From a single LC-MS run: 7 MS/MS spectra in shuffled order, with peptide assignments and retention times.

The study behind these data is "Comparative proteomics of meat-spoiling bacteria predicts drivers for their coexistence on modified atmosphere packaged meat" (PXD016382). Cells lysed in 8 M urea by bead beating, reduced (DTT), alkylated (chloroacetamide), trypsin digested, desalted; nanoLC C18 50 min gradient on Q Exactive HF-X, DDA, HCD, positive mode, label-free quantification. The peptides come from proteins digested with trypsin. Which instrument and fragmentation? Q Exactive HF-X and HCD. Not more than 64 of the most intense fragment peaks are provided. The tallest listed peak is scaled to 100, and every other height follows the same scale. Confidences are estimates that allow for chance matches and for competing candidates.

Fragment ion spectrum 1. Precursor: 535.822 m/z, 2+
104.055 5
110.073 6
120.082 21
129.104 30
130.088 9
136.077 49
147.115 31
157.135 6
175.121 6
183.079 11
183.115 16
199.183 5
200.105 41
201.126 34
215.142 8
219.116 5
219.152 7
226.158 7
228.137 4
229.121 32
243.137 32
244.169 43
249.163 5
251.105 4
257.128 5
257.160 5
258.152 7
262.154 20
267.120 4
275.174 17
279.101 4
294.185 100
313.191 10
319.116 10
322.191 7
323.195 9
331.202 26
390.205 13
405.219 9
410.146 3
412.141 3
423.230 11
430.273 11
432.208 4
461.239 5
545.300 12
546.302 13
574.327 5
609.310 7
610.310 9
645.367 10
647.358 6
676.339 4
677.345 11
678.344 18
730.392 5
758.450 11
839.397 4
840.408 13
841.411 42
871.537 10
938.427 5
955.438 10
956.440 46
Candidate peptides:
* AQIIALAN[+0.9840]QK: 0.99
Fragment assignments: 129.104 y1-H2O; 130.088 y1-NH3; 147.115 y1; 183.079 b2-NH3; 200.105 b2; 275.174 y2; 313.191 b3; 390.205 y3; 461.239 y4; 574.327 y5; 645.367 y6; 758.450 y7; 871.537 y8
Retention time: 41.7 min

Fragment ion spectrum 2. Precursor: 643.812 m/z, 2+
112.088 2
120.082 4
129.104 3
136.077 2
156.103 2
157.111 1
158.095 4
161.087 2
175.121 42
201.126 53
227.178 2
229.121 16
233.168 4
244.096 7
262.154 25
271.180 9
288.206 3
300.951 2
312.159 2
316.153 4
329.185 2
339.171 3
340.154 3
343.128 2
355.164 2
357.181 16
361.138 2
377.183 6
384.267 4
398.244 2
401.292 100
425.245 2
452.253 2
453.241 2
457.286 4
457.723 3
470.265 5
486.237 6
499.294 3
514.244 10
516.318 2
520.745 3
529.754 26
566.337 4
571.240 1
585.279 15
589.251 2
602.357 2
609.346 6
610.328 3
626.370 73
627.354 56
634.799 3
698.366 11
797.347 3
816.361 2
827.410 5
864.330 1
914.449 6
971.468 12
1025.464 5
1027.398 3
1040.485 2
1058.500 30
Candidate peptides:
* DISGSELAHDSR: 0.99
Fragment assignments: 112.088 imm(R-NH3); 157.111 y1-H2O; 158.095 y1-NH3; 175.121 y1; 201.126 a2; 229.121 b2; 262.154 y2; 316.153 b3; 355.164 b4-H2O; 361.138 internal SGSE; 377.183 y3; 457.723 y8(2+); 486.237 y9(2+); 514.244 y4; 520.745 y10-H2O(2+); 529.754 y10(2+); 571.240 b6-H2O; 585.279 y5; 589.251 b6; 634.799 precursor-H2O(2+); 698.366 y6; 827.410 y7; 914.449 y8; 971.468 y9; 1025.464 b10; 1040.485 y10-H2O; 1058.500 y10
Retention time: 38.4 min

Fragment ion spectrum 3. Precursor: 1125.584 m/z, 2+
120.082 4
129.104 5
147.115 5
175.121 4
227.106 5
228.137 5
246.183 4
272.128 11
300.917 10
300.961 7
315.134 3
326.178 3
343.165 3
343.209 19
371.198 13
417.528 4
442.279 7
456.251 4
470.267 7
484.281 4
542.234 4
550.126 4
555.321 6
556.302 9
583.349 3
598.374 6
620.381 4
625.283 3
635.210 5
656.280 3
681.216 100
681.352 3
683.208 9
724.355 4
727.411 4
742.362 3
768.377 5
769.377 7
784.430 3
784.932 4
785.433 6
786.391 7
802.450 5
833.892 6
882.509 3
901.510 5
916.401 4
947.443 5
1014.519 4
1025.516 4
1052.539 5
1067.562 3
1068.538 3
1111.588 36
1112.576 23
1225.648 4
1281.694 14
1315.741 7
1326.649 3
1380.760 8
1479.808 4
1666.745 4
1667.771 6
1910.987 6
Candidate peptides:
* IDNDNQAVVGLPTGEEGVVPAR: 0.98
Fragment assignments: 175.121 y1; 326.178 y3-NH3; 343.165 b3; 343.209 y3; 442.279 y4; 556.302 y11(2+); 598.374 y6; 727.411 y7; 1014.519 y10; 1111.588 y11; 1281.694 y13; 1380.760 y14; 1479.808 y15
Retention time: 65.3 min

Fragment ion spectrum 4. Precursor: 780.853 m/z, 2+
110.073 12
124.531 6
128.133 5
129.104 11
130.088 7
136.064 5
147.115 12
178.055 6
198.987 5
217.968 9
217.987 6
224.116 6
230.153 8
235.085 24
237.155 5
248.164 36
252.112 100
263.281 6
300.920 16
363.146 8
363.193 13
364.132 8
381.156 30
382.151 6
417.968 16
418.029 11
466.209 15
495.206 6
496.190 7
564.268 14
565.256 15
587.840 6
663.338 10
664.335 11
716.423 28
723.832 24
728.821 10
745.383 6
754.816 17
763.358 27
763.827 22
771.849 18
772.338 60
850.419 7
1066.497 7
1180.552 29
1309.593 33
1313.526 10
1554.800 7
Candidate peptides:
* NHENTDSVVSN[+0.9840]DTK: 0.90
Fragment assignments: 110.073 imm(H); 129.104 y1-H2O; 130.088 y1-NH3; 147.115 y1; 224.116 a2; 230.153 y2-H2O; 235.085 b2-NH3; 248.164 y2; 252.112 b2; 363.146 b3-H2O; 363.193 y3; 364.132 b3-NH3; 381.156 b3; 495.206 b4; 565.256 y5; 723.832 y13(2+); 745.383 y7-H2O; 771.849 precursor-H2O(2+); 772.338 precursor-NH3(2+); 850.419 y8; 1066.497 y10; 1180.552 y11; 1309.593 y12; 1313.526 b12
Retention time: 25.0 min

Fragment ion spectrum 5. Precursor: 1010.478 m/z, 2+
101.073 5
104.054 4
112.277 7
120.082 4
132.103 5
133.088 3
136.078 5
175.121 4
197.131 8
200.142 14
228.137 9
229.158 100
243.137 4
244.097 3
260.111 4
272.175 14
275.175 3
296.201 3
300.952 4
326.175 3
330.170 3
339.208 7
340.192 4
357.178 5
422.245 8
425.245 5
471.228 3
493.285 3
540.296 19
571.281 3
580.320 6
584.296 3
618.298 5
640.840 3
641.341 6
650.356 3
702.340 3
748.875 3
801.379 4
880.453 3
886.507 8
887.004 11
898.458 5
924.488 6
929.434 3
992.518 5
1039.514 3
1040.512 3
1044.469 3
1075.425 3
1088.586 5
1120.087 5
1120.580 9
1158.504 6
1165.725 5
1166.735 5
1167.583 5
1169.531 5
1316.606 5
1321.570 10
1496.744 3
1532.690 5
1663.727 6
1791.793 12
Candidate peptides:
* NIENFVADHEFSEMQPL: 0.99
Fragment assignments: 101.073 imm(Q); 104.054 imm(M); 120.082 imm(F); 132.103 y1; 200.142 a2; 228.137 b2; 229.158 y2; 243.137 internal IE; 244.097 internal EN; 260.111 internal MQ; 339.208 y3-H2O; 340.192 y3-NH3; 357.178 b3; 471.228 b4; 618.298 b5; 1169.531 b10; 1316.606 b11; 1532.690 b13; 1663.727 b14; 1791.793 b15
Retention time: 58.8 min

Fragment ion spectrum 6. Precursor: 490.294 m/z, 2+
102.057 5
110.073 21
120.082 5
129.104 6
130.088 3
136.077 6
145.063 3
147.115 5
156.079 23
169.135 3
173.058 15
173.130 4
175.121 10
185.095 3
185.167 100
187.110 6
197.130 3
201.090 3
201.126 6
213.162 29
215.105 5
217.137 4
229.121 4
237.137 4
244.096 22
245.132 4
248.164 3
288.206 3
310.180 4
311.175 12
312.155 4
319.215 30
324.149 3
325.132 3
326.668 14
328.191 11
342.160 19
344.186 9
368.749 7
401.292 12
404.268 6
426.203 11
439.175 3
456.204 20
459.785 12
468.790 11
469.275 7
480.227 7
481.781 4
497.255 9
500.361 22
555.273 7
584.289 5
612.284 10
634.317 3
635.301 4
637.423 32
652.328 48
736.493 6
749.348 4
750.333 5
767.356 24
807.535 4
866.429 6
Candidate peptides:
* [+43.0058]-EAVHVILR: 0.90
Fragment assignments: 102.057 imm(E); 110.073 imm(H); 145.063 a1; 173.058 b1; 175.121 y1; 244.096 b2; 288.206 y2; 319.215 y5(2+); 368.749 y6(2+); 401.292 y3; 404.268 y7(2+); 480.227 b4; 481.781 precursor-NH3(2+); 500.361 y4; 637.423 y5; 736.493 y6; 807.535 y7
Retention time: 45.8 min

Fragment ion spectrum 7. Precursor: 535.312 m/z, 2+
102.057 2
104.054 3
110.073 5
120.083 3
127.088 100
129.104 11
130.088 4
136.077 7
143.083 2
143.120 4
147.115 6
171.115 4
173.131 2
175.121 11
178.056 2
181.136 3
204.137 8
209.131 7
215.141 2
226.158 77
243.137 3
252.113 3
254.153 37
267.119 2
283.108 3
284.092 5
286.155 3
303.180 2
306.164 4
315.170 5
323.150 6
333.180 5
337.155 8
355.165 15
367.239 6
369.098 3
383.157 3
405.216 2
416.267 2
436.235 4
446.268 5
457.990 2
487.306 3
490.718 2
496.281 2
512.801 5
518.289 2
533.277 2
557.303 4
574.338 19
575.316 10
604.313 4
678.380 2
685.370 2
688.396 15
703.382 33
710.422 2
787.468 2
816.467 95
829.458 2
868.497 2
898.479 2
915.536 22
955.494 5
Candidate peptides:
* [+57.0215]-PVIESAIQR: 0.85
Fragment assignments: 102.057 imm(E); 127.088 a1; 175.121 y1; 215.141 internal IE-CO; 226.158 a2; 243.137 internal IE; 254.153 b2; 286.155 y2-NH3; 303.180 y2; 367.239 b3; 416.267 y3; 487.306 y4; 496.281 b4; 574.338 y5; 685.370 y6-H2O; 703.382 y6; 816.467 y7; 915.536 y8
Retention time: 39.4 min